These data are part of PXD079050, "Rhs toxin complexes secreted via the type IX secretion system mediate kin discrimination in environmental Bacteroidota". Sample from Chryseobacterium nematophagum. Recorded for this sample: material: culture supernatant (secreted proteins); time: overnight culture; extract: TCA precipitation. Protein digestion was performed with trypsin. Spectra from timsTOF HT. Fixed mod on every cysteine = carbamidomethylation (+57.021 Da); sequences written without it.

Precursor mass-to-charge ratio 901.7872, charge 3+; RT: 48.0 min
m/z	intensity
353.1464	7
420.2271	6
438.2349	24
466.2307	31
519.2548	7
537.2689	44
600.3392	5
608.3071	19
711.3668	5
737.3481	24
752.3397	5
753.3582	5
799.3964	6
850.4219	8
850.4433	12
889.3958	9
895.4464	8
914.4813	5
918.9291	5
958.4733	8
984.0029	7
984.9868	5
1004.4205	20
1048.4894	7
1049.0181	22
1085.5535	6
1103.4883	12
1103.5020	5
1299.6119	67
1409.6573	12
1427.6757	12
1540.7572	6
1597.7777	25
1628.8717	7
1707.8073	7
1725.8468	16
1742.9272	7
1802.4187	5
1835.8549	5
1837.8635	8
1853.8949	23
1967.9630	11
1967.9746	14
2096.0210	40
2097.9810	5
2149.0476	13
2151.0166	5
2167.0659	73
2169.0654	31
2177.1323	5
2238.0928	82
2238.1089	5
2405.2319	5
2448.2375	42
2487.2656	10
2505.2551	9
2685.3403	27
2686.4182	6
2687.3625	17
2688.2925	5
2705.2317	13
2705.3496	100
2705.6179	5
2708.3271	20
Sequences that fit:
1) EYYVAKLN(+0.98)GTPNEFVDSRPFLDK (prob. 0.25)
2) EYYVAKLNGTPN(+0.98)EFVDSRPFLDK (prob. 0.10)
3) IEALQLMDLSNPDQMKMLGAEVEK (prob. 0.05)
Fragment matches (first sequence):
353.1464	7	?
420.2271	6	?
438.2349	24	?
466.2307	31	?
519.2548	7	?
537.2689	44	?
600.3392	5	?
608.3071	19	?
711.3668	5	?
737.3481	24	b6-NH3
752.3397	5	?
753.3582	5	?
799.3964	6	?
850.4219	8	?
850.4433	12	b7-NH3
889.3958	9	?
895.4464	8	?
914.4813	5	?
918.9291	5	y16^2
958.4733	8	?
984.0029	7	?
984.9868	5	?
1004.4205	20	?
1048.4894	7	?
1049.0181	22	?
1085.5535	6	?
1103.4883	12	?
1103.5020	5	?
1299.6119	67	?
1409.6573	12	?
1427.6757	12	?
1540.7572	6	?
1597.7777	25	?
1628.8717	7	?
1707.8073	7	?
1725.8468	16	?
1742.9272	7	?
1802.4187	5	?
1835.8549	5	?
1837.8635	8	?
1853.8949	23	?
1967.9630	11	?
1967.9746	14	?
2096.0210	40	?
2097.9810	5	?
2149.0476	13	?
2151.0166	5	?
2167.0659	73	?
2169.0654	31	?
2177.1323	5	?
2238.0928	82	?
2238.1089	5	?
2405.2319	5	?
2448.2375	42	?
2487.2656	10	?
2505.2551	9	?
2685.3403	27	?
2686.4182	6	?
2687.3625	17	?
2688.2925	5	?
2705.2317	13	?
2705.3496	100	?
2705.6179	5	?
2708.3271	20	?